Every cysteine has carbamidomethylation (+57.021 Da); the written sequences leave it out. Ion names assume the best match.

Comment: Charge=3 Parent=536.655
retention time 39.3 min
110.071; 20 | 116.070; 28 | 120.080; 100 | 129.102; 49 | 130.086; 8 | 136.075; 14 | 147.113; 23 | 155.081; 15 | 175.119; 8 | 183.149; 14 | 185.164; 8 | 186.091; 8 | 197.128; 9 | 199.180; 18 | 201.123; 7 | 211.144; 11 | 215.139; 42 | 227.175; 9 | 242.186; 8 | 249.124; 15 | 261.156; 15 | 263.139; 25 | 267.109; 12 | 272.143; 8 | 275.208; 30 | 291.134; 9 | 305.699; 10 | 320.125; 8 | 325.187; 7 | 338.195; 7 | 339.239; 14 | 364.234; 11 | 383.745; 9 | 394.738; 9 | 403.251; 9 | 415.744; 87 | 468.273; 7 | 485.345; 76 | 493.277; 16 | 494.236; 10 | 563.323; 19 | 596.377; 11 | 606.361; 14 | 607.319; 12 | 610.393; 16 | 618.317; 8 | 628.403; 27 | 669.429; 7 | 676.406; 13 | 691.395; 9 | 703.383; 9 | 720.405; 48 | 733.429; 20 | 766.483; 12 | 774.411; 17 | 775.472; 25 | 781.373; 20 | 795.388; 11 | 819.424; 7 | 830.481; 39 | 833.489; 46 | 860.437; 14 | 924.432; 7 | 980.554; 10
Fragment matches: imm H (110.07), imm F (120.08), y1-H2O (129.10), y1-NH3 (130.09), y1 (147.11), int PI-CO (183.15), a2 (199.18), int PI (211.14), b2 (227.18), int IK (242.19), int FE[Methyl]-CO (263.14), int HE (267.11), y2 (275.21), int FE[Methyl] (291.13), y5-H2O++ (305.70), int PIK (339.24), b3 (364.23), y4 (485.35), b4 (493.28), int HELN (494.24), b5 (606.36), y5-H2O (610.39), y5 (628.40), y11++ (691.40), b6-NH3 (703.38), b6 (720.41), y6 (775.47), b7 (833.49), b8 (980.55)
Suggested sequence: LLHELNLFE[Methyl]PIKK
Confidence: 0.90
Mods: methylation on E9
Bonds covered: 10 of 12
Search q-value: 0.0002

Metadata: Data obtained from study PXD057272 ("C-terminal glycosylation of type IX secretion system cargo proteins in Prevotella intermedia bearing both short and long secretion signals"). Species of origin: Prevotella intermedia ATCC 25611 = DSM 20706. The sample: strain: ATCC 25611; medium: brain-heart infusion and tryptic soy broth with hemin, vitamin K and cysteine; time: 24 h growth. The proteins had been digested by trypsin. The instrument in this experiment was Orbitrap Fusion Lumos.